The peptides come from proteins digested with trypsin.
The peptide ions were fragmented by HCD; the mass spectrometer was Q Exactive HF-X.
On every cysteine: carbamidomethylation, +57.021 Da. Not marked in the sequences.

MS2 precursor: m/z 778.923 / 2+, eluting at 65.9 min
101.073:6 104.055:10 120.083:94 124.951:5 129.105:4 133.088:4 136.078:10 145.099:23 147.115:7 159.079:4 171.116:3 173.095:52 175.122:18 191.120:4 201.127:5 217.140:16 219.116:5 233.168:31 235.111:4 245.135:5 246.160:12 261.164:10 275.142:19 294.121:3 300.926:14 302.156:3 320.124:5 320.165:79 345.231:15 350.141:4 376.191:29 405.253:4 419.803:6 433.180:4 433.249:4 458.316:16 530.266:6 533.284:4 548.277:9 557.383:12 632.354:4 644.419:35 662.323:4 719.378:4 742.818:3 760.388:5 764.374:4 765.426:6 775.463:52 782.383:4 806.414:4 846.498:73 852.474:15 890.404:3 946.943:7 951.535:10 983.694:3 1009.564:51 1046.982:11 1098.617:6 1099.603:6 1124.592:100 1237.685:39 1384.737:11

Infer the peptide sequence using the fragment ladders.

Neutral precursor mass: 1555.831 Da, from m/z 778.923 at charge 2+.

Starting from water plus a proton (19.018), the y series reads from the C-terminus:
y1 175.122: +156.104 = R
y2 246.160: +71.038 = A
y3 345.231: +99.071 = V
y4 458.316: +113.085 = L/I
y5 557.383: +99.067 = V
y6 644.419: +87.036 = S
y7 775.463: +131.044 = M
y8 846.498: +71.035 = A
y9 1009.564: +163.066 = Y
y10 1124.592: +115.028 = D
y11 1237.685: +113.093 = L/I
y12 1384.737: +147.052 = F
The whole peptide (MH+) lies 172.10 above the last y ion, matching perhaps A + T (order unknown)

b series, reading in from the N-terminus, initial value a proton (1.007):
b2 173.095: +172.088 = perhaps A + T (order unknown)
b3 320.165: +147.070 = F
b4 433.249: +113.084 = L/I
b5 548.277: +115.028 = D
b7 782.383: +234.106 = perhaps A + Y, or F + S, or H + P (order unknown)

Partial sequence: <172.088>FLDYAMSVLVAR. L stands for leucine or isoleucine, which have the same mass.

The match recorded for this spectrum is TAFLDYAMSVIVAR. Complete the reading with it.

Gap 172.088 -> TA (172.085)
The whole peptide comes to 1555.807 Da, against 1555.831 measured.

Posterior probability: 0.99
Interpreted peaks: 175.12: y1, 246.16: y2, 345.23: y3, 458.32: y4, 557.38: y5, 644.42: y6, 775.46: y7, 846.50: y8, 1009.56: y9, 1124.59: y10, 1237.69: y11, 1384.74: y12, 173.10: b2, 320.17: b3, 433.25: b4, 548.28: b5, 782.38: b7, 302.16: b3-H2O, 530.27: b5-H2O, 764.37: b7-H2O, 145.10: a2, 405.25: a4, 171.12: internal-VA, 191.12: internal-AF-CO, 219.12: internal-AF, 233.17: internal-FL-CO, 235.11: internal-YA, 261.16: internal-FL, 350.14: internal-DYA, 376.19: internal-FLD, 104.06: imm. M, 120.08: imm. F, 136.08: imm. Y